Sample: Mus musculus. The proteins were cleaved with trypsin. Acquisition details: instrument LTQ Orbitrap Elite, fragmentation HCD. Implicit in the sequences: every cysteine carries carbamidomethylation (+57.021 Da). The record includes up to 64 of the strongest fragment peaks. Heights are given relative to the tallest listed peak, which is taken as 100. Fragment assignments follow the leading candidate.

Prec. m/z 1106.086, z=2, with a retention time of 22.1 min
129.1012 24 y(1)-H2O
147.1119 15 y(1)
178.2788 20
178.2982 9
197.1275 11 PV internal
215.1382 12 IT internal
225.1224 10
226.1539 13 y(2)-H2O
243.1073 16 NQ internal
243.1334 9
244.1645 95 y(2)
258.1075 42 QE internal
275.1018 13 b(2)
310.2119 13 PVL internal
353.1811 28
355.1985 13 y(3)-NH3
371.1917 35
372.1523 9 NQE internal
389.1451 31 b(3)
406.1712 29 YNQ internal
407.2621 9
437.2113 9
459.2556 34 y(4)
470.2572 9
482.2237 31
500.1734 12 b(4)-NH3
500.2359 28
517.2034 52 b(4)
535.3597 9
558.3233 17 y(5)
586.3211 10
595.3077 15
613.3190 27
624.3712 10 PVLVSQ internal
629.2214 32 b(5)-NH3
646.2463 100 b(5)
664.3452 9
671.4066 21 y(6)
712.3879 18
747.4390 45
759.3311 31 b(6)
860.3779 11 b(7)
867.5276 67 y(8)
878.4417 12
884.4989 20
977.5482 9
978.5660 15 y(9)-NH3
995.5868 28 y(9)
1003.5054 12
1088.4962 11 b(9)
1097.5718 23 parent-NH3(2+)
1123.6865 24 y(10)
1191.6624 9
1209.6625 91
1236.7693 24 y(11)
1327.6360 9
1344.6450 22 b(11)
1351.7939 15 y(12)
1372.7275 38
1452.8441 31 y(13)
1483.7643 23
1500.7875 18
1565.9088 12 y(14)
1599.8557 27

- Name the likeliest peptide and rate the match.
  [-17.0265]-QYNQEITDLKQPVLVSQPK - very high
Another precursor seems to contribute: ELQELVQYPVEHPDKFLK, 2+, precursor 1106.59. Ions: b(2) 243.1334, b(3) 371.1917, y(3) 407.2621, b(4) 500.2359, y(4) 535.3597, b(5) 613.3190, b(6) 712.3879, y(6) 747.4390, y(7) 884.4989, b(8) 1003.5054, y(10) 1209.6625, y(11) 1372.7275, y(12) 1500.7875, y(13) 1599.8557